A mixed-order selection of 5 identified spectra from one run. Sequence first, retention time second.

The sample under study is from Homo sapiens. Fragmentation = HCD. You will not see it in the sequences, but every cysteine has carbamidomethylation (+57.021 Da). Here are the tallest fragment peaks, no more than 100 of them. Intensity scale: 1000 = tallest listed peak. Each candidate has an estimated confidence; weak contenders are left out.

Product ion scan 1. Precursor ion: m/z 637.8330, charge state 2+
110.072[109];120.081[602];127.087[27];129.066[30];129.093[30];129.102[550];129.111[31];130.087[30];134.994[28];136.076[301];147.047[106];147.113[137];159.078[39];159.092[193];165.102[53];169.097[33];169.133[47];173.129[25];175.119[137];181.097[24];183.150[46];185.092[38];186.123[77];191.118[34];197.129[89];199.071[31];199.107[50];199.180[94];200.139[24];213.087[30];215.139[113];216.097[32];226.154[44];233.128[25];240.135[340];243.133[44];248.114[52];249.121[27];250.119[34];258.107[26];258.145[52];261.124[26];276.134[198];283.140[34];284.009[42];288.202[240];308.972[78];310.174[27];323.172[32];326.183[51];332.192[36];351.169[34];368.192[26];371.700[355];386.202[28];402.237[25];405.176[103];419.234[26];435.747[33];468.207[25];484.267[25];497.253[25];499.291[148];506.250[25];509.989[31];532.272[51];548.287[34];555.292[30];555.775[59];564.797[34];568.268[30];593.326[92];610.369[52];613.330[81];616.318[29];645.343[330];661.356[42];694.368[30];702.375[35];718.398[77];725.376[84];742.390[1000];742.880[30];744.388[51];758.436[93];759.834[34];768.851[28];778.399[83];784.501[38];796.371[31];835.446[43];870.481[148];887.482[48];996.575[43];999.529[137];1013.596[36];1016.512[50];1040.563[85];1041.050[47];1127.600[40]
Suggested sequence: FQEKPPMEIR
Certainty: secure, 99%
Assigned peaks:
120.081  immonium F
175.119  y1+
215.139  internal-EI-CO
226.154  internal-KP
240.135  internal-EK-H2O
243.133  internal-EI
258.107  internal-QE
258.145  internal-EK
276.134  b2+
288.202  y2+
323.172  y5++
368.192  internal-QEK-H2O
371.700  y6++
386.202  internal-QEK
405.176  b3+
435.747  y7++
548.287  y4+
555.292  y9-H2O++
645.343  y5+
742.390  y6+
870.481  y7+
999.529  y8+
RT: 46.5 min

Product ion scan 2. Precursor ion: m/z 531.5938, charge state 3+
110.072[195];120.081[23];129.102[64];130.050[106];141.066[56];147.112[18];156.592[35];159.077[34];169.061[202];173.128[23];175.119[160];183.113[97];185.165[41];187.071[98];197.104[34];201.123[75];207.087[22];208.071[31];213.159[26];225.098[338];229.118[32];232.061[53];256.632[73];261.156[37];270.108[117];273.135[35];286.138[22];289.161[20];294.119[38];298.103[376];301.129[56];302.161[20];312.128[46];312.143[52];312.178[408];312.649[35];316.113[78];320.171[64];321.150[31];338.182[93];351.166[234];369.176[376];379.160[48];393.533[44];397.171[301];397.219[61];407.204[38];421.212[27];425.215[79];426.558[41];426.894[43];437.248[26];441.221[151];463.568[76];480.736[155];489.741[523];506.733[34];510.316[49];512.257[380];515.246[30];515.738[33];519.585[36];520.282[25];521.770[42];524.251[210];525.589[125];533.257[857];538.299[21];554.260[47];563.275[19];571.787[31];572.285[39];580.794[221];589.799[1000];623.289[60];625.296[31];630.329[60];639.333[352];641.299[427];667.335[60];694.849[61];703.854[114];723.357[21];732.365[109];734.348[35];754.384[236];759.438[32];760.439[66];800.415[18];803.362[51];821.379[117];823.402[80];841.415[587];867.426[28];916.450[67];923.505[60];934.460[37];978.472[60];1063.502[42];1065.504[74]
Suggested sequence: EGEVLSHSLEAEHR
Certainty: secure, 99%
Assigned peaks:
110.072  immonium H
156.592  y2++
159.077  a2+
169.061  b2-H2O+
173.128  internal-LS-CO
175.119  y1+
183.113  internal-LS-H2O
185.165  internal-VL-CO
187.071  b2+
197.104  internal-SH-CO
201.123  internal-LS
207.087  internal-SH-H2O
213.159  internal-VL
225.098  internal-SH
229.118  internal-EV
256.632  y4++
286.138  internal-GEV
294.119  internal-SHS-H2O
298.103  b3-H2O+
312.128  internal-SHS
312.178  y2+
316.113  b3+
320.171  internal-LSH-H2O
321.150  y5++
338.182  internal-LSH
397.171  b4-H2O+
421.212  y7++
425.215  internal-LSHS
426.558  y11+++
426.894  y11+++ M+1
437.248  internal-VLSH
441.221  y3+
480.736  y8-H2O++
489.741  y8++
512.257  y4+
524.251  y9-H2O++
525.589  parent-H2O+++
533.257  y9++
580.794  y10-H2O++
589.799  y10++
623.289  y5-H2O+
630.329  y11-H2O++
639.333  y11++
641.299  y5+
694.849  y12-H2O++
703.854  y12++
723.357  y13-H2O++
732.365  y13++
734.348  b7-H2O+
754.384  y6+
821.379  b8-H2O+
823.402  y7-H2O+
841.415  y7+
934.460  b9-H2O+
978.472  y8+
1063.502  b10-H2O+
1065.504  y9+
RT: 34.5 min

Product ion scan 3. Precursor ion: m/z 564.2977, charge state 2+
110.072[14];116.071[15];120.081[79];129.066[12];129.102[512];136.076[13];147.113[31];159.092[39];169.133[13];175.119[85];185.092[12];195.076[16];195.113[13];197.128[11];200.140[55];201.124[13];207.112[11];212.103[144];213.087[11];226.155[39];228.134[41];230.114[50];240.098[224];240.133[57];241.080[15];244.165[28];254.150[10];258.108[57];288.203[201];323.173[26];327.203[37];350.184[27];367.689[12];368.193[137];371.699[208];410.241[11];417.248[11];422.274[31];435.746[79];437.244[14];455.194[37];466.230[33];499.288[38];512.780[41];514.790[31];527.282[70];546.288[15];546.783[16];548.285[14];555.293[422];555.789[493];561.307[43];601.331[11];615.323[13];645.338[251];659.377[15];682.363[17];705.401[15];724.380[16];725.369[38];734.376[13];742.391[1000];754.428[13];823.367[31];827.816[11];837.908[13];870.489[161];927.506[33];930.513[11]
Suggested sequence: QEKPPMEIR
Certainty: secure, 99%
Assigned peaks:
175.119  y1+
195.113  internal-PP
226.155  internal-KP
230.114  a2+
240.098  b2-H2O+
241.080  b2-NH3+
258.108  b2+
288.203  y2+
323.173  y5++
368.193  b3-H2O+
371.699  y6++
417.248  y3+
435.746  y7++
455.194  internal-PPME
466.230  b4-NH3+
548.285  y4+
555.293  parent-H2O++
555.789  parent-NH3++
645.338  y5+
724.380  y6-H2O+
725.369  y6-NH3+
742.391  y6+
823.367  b7-NH3+
870.489  y7+
RT: 38.8 min

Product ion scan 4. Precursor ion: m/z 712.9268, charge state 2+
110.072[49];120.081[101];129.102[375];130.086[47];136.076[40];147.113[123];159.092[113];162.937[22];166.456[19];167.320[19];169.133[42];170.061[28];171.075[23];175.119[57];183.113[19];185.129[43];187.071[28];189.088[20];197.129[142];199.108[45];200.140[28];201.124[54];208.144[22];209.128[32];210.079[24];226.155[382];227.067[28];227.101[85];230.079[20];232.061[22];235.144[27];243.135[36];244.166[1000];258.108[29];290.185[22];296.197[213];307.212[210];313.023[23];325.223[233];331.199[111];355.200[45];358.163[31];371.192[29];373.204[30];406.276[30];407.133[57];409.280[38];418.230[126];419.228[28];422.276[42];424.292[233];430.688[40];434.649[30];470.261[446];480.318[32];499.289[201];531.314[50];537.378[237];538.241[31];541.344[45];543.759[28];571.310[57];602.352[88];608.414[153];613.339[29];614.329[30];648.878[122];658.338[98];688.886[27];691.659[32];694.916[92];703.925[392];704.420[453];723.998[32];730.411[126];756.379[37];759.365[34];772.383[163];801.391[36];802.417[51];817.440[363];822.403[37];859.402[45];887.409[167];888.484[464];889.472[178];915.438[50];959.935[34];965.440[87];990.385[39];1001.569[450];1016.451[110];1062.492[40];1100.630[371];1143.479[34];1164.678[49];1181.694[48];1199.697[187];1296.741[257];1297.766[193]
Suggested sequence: KPVVLASGAALSSPK
Certainty: secure, 99%
Assigned peaks:
129.102  y1-H2O+
130.086  y1-NH3+
147.113  y1+
169.133  internal-PV-CO
183.113  internal-LS-H2O
185.129  internal-LA
197.129  internal-PV
201.124  internal-LS
208.144  b2-H2O+
209.128  b2-NH3+
226.155  b2+
244.166  y2+
296.197  internal-PVV
307.212  b3-H2O+
325.223  b3+
331.199  y3+
409.280  internal-PVVL
418.230  y4+
424.292  b4+
480.318  internal-PVVLA
531.314  y5+
537.378  b5+
602.352  y6+
608.414  b6+
648.878  y14++
703.925  parent-H2O++
704.420  parent-NH3++
730.411  y8+
817.440  y9+
888.484  y10+
1001.569  y11+
1100.630  y12+
1181.694  b13+
1199.697  y13+
1296.741  y14+
RT: 37.9 min

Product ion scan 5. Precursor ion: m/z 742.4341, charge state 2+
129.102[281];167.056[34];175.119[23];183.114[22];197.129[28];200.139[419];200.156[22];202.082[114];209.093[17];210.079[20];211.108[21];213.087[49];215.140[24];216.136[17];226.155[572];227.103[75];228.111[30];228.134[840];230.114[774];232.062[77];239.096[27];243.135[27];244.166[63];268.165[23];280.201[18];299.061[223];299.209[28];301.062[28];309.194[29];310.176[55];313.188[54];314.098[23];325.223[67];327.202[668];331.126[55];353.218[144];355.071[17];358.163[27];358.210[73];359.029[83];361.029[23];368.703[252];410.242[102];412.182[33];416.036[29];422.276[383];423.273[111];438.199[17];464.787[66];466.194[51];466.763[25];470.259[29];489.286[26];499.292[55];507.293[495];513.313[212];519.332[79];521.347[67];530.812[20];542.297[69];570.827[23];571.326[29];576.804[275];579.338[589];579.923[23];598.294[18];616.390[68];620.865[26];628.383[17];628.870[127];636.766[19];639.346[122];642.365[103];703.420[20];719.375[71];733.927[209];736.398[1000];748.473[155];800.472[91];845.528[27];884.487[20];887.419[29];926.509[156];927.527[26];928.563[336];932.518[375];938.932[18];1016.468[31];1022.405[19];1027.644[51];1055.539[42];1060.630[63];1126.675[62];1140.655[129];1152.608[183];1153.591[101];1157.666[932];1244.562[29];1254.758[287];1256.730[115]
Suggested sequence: NLVPKPVPPPSKPN
Certainty: secure, 99%
Assigned peaks:
197.129  internal-VP
200.139  a2+
211.108  b2-NH3+
213.087  y2-NH3+
216.136  internal-SK
226.155  internal-PK
228.134  b2+
230.114  y2+
299.209  a3+
309.194  b3-H2O+
310.176  b3-NH3+
313.188  internal-PSK
325.223  internal-VPK
327.202  b3+
358.210  y3+
368.703  y7++
410.242  internal-PPSK
422.276  internal-VPKP
466.763  y9++
507.293  internal-PPPSK
519.332  internal-PKPVP
530.812  y10++
542.297  y5+
570.827  y11-NH3++
571.326  y11-NH3++ M+1
579.338  y11++
628.870  y12++
639.346  y6+
719.375  y7-NH3+
733.927  parent-NH3++
736.398  y7+
748.473  b7+
845.528  b8+
932.518  y9+
1126.675  b11+
1140.655  y11-NH3+
1157.666  y11+
1254.758  b12+
1256.730  y12+
RT: 35.6 min